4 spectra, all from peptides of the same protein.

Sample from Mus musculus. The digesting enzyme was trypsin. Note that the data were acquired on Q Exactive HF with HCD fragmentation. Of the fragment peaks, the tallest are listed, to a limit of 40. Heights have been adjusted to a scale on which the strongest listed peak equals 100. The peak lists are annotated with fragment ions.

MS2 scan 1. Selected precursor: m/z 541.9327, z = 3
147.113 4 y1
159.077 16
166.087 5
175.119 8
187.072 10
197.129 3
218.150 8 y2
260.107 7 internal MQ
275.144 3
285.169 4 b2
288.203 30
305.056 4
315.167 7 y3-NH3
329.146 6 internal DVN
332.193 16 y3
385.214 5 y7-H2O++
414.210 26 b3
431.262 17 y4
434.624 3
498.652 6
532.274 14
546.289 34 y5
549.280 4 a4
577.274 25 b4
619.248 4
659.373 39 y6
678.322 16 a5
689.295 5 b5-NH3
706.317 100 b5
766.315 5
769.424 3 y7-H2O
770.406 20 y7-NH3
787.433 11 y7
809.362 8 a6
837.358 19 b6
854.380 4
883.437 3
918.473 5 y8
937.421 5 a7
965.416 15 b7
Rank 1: RQEYEMQLDVNAK - 0.99

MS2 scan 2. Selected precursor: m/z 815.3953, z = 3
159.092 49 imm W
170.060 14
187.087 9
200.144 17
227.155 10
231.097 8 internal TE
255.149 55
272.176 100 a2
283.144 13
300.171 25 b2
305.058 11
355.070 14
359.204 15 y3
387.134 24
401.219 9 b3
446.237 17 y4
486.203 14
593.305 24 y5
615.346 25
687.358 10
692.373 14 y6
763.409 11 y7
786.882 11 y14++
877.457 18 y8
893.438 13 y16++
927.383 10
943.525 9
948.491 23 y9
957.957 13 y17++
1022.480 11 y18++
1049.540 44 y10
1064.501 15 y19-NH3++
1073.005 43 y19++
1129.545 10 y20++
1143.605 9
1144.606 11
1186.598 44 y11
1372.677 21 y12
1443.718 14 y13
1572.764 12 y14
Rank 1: WLTEENVEAWHTANAVFSPSR - 0.99

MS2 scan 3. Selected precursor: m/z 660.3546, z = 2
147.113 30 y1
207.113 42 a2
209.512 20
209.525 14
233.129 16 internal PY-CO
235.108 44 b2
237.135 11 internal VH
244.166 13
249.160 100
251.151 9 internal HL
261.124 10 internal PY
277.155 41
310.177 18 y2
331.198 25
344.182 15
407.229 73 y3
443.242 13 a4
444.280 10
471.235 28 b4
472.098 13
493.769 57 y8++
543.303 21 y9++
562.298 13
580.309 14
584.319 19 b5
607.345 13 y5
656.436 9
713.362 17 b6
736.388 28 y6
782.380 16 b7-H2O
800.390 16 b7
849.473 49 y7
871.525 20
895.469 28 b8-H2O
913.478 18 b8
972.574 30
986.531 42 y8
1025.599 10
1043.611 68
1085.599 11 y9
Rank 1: SFVHLESLPYK - 0.99
Probably co-isolated: YLATSQVLLSPK, 2+, precursor 660.38. Ions: 244.166: y2, 277.155: b2, 331.198: y3, 444.280: y4, 656.436: y6, 871.525: y8, 972.574: y9, 1043.611: y10

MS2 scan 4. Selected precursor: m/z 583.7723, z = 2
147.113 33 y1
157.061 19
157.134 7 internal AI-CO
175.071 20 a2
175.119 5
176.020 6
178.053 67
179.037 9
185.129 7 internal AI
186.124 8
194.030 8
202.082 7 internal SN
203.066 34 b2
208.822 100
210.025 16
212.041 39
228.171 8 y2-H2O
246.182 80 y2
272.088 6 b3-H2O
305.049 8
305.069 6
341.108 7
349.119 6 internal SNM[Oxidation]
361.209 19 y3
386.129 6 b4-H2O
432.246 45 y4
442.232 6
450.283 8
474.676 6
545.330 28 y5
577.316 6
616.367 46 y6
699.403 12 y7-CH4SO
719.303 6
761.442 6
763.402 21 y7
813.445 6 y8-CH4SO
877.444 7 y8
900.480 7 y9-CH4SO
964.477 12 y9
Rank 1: SDSNM[Oxidation]AIADVK - 0.99

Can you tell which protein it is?
Alpha-2-macroglobulin-P (A2m, Q6GQT1).

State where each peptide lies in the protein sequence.
RQEYEMQLDVNAK (319-331), WLTEENVEAWHTANAVFSPSR (442-462), SFVHLESLPYK (463-473), SDSNMAIADVK (1374-1384).

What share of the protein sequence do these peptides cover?
Of the 1474 residues in the protein, the peptides cover 56, or 4%.